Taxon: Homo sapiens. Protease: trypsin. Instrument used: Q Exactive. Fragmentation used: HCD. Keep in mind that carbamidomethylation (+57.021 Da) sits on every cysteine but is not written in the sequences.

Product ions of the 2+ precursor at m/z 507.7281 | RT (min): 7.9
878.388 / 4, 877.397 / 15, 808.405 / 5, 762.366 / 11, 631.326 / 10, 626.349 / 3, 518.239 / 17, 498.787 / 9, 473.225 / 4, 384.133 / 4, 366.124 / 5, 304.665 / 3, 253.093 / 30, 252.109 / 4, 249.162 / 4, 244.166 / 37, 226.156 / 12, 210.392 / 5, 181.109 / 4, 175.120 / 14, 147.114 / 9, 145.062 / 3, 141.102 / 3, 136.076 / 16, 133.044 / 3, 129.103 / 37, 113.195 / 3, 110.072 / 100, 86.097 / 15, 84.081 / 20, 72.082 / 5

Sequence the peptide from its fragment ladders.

Charge 2+ and m/z 507.7281 put the neutral mass of the precursor at 1013.442 Da.

Here is the y series, read from the C-terminus and starting from water plus a proton (19.018):
y1 147.114: +128.096 = K
y2 244.166: +97.052 = P
y(n) 518.239: +274.073 = perhaps C(+57.02) + N (order unknown)
y(n) 631.326: +113.087 = L/I
y(n) 762.366: +131.040 = M
y(n) 877.397: +115.031 = possibly D
Remaining mass between the last y ion and MH+: 137.05 = H

Reading the b ions from the N-terminus, with a proton (1.007) as the start:
b2 253.093: +252.086 = perhaps D + H (order unknown)
b3 384.133: +131.040 = M

Combined: H[115.031 Da]ML[274.073 Da]PK. These steps give only the mass of each gap. I and L are not distinguished.

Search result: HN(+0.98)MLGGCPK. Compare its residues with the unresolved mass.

Gap 115.031 -> N(+0.98) (115.027)
Gap 274.073 -> GGC(+57.02) (274.074)
Whole peptide: calculated 1013.442 Da, measured 1013.442.

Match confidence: firm
Annotation: 84.081 imm(K-NH3) | 86.097 imm(L/I) | 110.072 imm(H) | 129.103 y1-H2O | 133.044 imm(C(cam)) | 147.114 y1 | 226.156 y2-H2O | 244.166 y2 | 253.093 b2 | 366.124 b3-H2O | 384.133 b3 | 518.239 y5 | 631.326 y6 | 762.366 y7 | 877.397 y8